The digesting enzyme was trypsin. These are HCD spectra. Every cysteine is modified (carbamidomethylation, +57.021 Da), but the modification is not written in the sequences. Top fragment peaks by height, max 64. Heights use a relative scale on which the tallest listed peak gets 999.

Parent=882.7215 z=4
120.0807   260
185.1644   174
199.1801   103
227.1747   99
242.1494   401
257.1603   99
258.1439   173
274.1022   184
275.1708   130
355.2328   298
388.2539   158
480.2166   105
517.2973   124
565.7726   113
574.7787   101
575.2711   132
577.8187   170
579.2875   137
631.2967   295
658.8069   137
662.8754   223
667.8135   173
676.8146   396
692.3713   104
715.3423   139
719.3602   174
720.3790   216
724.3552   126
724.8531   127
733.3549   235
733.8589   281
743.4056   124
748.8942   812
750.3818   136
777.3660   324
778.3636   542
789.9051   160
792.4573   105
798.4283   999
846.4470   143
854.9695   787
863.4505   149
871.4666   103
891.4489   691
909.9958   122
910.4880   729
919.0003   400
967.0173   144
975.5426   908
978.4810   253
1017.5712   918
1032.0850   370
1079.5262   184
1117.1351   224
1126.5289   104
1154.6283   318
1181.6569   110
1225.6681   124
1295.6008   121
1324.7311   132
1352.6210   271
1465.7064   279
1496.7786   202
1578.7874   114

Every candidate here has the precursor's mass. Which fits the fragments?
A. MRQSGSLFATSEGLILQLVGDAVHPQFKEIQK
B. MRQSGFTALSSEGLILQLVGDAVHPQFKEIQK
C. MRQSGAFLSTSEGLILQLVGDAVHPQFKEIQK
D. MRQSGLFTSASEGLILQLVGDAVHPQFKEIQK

C - MRQSGAFLSTSEGLILQLVGDAVHPQFKEIQK. Matching b and y ions: 31 for A, 30 for B, 33 for C and 30 for D.

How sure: 0.99
Annotation:
immonium F 120.0807
internal LI-CO 199.1801
internal LI 227.1747
internal LQ 242.1494
y2-H2O 257.1603
y2-NH3 258.1439
internal SEG 274.1022
y2 275.1708
internal ILQ 355.2328
y3 388.2539
y4 517.2973
b11-H2O++ 574.7787
b11-NH3++ 575.2711
y9++ 577.8187
b6 631.2967
y11++ 662.8754
b13-H2O++ 667.8135
b13++ 676.8146
y12++ 720.3790
b14-H2O++ 724.3552
b14-H2O++ M+1 724.8531
b14++ 733.3549
b14++ M+1 733.8589
internal PQFKEI 743.4056
y13++ 748.8942
b7 778.3636
b15++ 789.9051
y6 792.4573
y14++ 798.4283
b16++ 846.4470
y15++ 854.9695
a8 863.4505
b8 891.4489
y16-H2O++ 909.9958
y16++ 919.0003
b18++ 967.0173
y17++ 975.5426
b9 978.4810
y8 1017.5712
y18++ 1032.0850
b10 1079.5262
y20++ 1117.1351
y9 1154.6283
y21++ 1181.6569
b12 1295.6008
y11 1324.7311
b13 1352.6210
b14 1465.7064
y13 1496.7786
b15 1578.7874